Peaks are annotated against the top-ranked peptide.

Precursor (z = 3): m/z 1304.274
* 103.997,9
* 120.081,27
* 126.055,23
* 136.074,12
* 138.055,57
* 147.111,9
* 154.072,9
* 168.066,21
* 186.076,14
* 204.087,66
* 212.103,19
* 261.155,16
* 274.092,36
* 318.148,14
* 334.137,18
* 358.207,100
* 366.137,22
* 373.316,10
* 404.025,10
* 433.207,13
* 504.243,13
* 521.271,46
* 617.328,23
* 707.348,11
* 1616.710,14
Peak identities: 147.111 is y(1) +K; 261.155 is y(2) +N; 358.207 is y(3) +P; 521.271 is y(4) +Y; 707.348 is y(5) +W; 1616.710 is y(13); 334.137 is b(3) +ADF; 433.207 is b(4) +V; 504.243 is b(5) +A; 617.328 is b(6) +L; 212.103 is internal PN; 120.081 is imm. F; 136.074 is imm. Y
Top hit: ADFVALLDQFGNHYIQEAVYGFEESC(cam)SIWYPNK
Estimated confidence: high
Alternatives: -
Mods: carbamidomethylation on C26; Intensity explained: 52%; Cleavages seen: 10 of 32; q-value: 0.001; Residues whose order the peaks leave open: A1-F3, L7-Y20, G21-I28

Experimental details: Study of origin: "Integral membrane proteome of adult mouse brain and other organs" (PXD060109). The sample was obtained from Mus musculus. Label-free quantitative proteomics of integral membrane fractions from brain and other organs of adult wild-type mice, used to compare the abundance of calcium transport systems (PMCA, NCX, SERCA) across tissues. There is one run per tissue. Experimental condition: genotype: wild type; material: forebrain; extract: integral membrane fraction (carbonate-extracted); time: adult. The protease used was trypsin.